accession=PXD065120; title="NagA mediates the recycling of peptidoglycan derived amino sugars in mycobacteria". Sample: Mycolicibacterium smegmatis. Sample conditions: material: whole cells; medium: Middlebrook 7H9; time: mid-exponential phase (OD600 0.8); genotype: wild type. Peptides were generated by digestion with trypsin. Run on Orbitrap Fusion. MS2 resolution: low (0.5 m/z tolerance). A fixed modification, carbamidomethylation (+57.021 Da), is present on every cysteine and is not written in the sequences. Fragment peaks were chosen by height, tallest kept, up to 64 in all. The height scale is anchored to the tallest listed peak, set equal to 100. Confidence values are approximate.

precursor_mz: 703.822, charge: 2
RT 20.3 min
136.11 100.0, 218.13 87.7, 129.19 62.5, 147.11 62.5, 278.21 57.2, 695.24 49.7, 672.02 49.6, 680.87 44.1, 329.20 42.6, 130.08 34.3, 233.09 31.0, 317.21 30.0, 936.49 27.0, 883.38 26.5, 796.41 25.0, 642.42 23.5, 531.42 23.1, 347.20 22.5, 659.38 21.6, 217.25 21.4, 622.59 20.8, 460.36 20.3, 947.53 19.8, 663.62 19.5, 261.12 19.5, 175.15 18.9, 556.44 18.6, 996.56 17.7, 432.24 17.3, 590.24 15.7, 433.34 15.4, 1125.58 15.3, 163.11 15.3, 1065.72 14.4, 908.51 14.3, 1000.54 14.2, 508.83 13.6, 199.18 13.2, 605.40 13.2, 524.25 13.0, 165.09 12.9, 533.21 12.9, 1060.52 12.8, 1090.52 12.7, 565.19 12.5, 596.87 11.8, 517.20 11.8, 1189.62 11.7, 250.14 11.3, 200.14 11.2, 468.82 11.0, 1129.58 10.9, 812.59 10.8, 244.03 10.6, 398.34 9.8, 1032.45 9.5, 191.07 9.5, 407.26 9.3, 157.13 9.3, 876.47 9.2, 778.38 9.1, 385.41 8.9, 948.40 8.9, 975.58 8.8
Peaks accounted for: 147.11 = y1 +K, 218.13 = y2 +A, 347.20 = y3 +E, 460.36 = y4 +I, 531.42 = y5 +A, 659.38 = y6 +Q, 796.41 = y7 +H, 1000.54 = y9 +GM(+15.99), 1129.58 = y10 +E, 278.21 = b2 +YN, 407.26 = b3 +E, 876.47 = b7, 1060.52 = b9 +AI, 1189.62 = b10 +E, 129.19 = y1-H2O, 329.20 = y3-H2O, 261.12 = b2-NH3, 250.14 = a2, 1032.45 = a9, 695.24 = precursor-H2O++
Rank 1: YNEGM(+15.99)HQAIEAK (secure, 99%)
Monoisotopic mass: 1405.6296 Da | Bond coverage: 9 of 11 | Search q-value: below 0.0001